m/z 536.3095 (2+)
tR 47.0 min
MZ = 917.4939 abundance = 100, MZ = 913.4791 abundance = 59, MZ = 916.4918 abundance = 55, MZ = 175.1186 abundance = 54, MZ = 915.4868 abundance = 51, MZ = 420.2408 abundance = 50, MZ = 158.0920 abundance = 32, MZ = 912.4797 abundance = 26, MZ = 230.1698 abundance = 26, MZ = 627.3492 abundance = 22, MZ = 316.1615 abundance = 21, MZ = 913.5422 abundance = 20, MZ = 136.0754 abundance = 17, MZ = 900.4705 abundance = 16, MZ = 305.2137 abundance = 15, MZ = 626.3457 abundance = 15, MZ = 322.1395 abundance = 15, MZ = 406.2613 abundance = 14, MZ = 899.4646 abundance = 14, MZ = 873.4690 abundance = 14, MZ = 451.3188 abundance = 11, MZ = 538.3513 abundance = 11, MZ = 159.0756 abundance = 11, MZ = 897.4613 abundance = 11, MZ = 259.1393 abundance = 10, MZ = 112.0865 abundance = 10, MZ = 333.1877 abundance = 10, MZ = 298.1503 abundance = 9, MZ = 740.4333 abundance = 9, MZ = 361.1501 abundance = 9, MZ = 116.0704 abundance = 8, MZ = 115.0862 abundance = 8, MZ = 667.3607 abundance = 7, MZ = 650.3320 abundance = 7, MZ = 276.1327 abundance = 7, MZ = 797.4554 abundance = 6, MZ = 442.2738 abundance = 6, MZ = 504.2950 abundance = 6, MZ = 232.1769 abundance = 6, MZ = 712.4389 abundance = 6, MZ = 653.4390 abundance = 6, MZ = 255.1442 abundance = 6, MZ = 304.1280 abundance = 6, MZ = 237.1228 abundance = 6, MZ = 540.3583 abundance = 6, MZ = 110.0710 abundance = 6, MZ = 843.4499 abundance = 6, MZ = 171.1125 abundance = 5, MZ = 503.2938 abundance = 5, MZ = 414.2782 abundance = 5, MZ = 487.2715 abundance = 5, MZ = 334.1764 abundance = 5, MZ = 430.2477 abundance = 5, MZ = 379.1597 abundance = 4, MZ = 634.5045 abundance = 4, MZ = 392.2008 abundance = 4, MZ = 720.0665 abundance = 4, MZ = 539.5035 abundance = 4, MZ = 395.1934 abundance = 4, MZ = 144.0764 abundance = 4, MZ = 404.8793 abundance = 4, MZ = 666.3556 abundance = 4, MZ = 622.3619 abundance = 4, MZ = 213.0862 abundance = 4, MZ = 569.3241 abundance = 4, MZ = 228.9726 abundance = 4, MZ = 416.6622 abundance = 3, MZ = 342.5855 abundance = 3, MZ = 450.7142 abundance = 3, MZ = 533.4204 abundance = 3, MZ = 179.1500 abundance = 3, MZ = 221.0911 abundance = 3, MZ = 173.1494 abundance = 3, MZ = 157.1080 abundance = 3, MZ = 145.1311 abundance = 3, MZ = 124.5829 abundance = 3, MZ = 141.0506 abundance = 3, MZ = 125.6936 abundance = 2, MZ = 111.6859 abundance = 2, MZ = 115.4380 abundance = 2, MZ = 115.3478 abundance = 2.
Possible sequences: {"[+304.2071]-TYGLGTR": 0.90}
Mods: a TMTpro tag on the N-terminus | Monoisotopic mass: 1070.6045 Da | Explained intensity: 22% | Backbone bonds with an ion: 5 of 6 | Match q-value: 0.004 | From protein: Leucine--tRNA ligase, cytoplasmic (Lars1, Q8BMJ2) | Location: 578-584 | Organism: Mus musculus | Measured neutral mass: 1070.604 Da
Peak annotations: 175.1186 y1+, 158.0920 y1-NH3+, 316.1615 y3-NH3+, 136.0754 imm. Y, 305.2137 intact tag, 626.3457 b3+, 406.2613 b1+, 259.1393 y2-NH3+, 112.0865 imm. R-NH3, 333.1877 y3+, 503.2938 y5+, 666.3556 y6+, 569.3241 b2+, 157.1080 y1-H2O+

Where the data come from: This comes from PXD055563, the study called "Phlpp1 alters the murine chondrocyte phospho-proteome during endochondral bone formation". The sample material stems from Mus musculus. Experimental condition: material: chondrocytes; extract: total protein (unenriched); fraction: 05. enzyme=trypsin. Tandem mass spectra were obtained on Orbitrap Fusion Lumos.